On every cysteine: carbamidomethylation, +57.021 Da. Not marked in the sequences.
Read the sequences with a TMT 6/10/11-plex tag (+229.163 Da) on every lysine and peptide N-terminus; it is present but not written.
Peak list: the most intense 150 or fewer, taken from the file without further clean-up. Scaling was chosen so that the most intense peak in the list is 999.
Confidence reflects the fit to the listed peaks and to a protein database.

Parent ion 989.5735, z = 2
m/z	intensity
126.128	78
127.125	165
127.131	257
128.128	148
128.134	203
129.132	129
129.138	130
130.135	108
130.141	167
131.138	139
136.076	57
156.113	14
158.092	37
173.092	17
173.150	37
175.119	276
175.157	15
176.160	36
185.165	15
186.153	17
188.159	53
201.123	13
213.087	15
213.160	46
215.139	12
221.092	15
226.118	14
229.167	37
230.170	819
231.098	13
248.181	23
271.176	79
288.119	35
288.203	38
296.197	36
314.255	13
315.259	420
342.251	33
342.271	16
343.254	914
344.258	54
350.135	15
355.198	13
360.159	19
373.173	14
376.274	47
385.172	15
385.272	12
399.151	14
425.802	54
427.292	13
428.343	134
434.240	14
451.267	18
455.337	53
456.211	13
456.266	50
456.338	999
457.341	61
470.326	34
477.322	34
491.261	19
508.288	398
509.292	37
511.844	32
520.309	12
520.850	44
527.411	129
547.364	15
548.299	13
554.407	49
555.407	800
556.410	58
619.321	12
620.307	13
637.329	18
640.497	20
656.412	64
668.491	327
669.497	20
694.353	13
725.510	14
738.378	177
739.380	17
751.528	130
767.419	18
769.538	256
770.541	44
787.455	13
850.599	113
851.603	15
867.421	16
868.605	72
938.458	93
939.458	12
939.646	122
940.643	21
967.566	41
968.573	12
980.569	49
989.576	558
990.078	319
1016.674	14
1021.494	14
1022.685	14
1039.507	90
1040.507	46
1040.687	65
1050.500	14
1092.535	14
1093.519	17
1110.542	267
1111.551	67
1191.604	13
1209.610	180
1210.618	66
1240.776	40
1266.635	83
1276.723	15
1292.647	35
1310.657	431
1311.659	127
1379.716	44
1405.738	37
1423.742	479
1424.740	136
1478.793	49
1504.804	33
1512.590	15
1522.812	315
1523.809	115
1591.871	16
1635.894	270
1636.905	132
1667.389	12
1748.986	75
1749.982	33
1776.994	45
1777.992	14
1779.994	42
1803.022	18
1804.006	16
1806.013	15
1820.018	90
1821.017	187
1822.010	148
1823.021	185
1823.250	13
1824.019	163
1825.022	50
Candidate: LLVITVATAETEGYLR
Reliability: 99%
Theoretical neutral mass: 1977.1349 Da | Precursor mass error: -1.3 ppm | Share of listed intensity explained: 84% | Taxon: Homo sapiens | Observed mass: 1977.132 Da
Fragment ions:
* 175.119 = y1
* 288.203 = y2
* 451.267 = y3
* 508.288 = y4
* 637.329 = y5
* 738.378 = y6
* 867.421 = y7
* 938.458 = y8
* 1039.507 = y9
* 1110.542 = y10
* 1209.610 = y11
* 1310.657 = y12
* 1423.742 = y13
* 1522.812 = y14
* 1635.894 = y15
* 343.254 = b1
* 456.338 = b2
* 555.407 = b3
* 668.491 = b4
* 769.538 = b5
* 868.605 = b6
* 939.646 = b7
* 1040.687 = b8
* 1240.776 = b10
* 158.092 = y1-NH3
* 271.176 = y2-NH3
* 434.240 = y3-NH3
* 491.261 = y4-NH3
* 619.321 = y5-H2O
* 620.307 = y5-NH3
* 1021.494 = y9-H2O
* 1092.535 = y10-H2O
* 1093.519 = y10-NH3
* 1191.604 = y11-H2O
* 1292.647 = y12-H2O
* 1405.738 = y13-H2O
* 1504.804 = y14-H2O
* 751.528 = b5-H2O
* 850.599 = b6-H2O
* 1022.685 = b8-H2O
* 315.259 = a1
* 428.343 = a2
* 527.411 = a3
* 640.497 = a4
* 980.569 = prec-H2O^2+
* 989.576 = prec^2+
* 173.092 = internal AT
* 185.165 = internal LV-CO
* 201.123 = internal TV
* 213.087 = internal ET-H2O
* 213.160 = internal LV
* 215.139 = internal IT
* 221.092 = internal GY
* 231.098 = internal ET
* 288.119 = internal TEG
* 350.135 = internal EGY
* 373.173 = internal ATAE
* 427.292 = internal LVIT
* 136.076 = Y immonium
* 230.170 = tag ion
* 126.128 = tag reporter
* 127.125 = tag reporter
* 127.131 = tag reporter
* 128.128 = tag reporter
* 128.134 = tag reporter
* 129.132 = tag reporter
* 129.138 = tag reporter
* 130.135 = tag reporter
* 130.141 = tag reporter
* 131.138 = tag reporter
* 344.258 = b1 M+1
* 457.341 = b2 M+1
* 509.292 = y4 M+1
* 556.410 = b3 M+1
* 669.497 = b4 M+1
* 739.380 = y6 M+1
* 770.541 = b5 M+1
* 851.603 = b6-H2O M+1
* 939.458 = y8 M+1
* 940.643 = b7 M+1
* 990.078 = prec^2+ M+1
* 1040.507 = y9 M+1
* 1111.551 = y10 M+1
* 1210.618 = y11 M+1
* 1311.659 = y12 M+1
* 1424.740 = y13 M+1
* 1523.809 = y14 M+1
* 1636.905 = y15 M+1

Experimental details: Sample: Homo sapiens. Digestion protease: trypsin. Instrument: Q Exactive (fragmentation by HCD).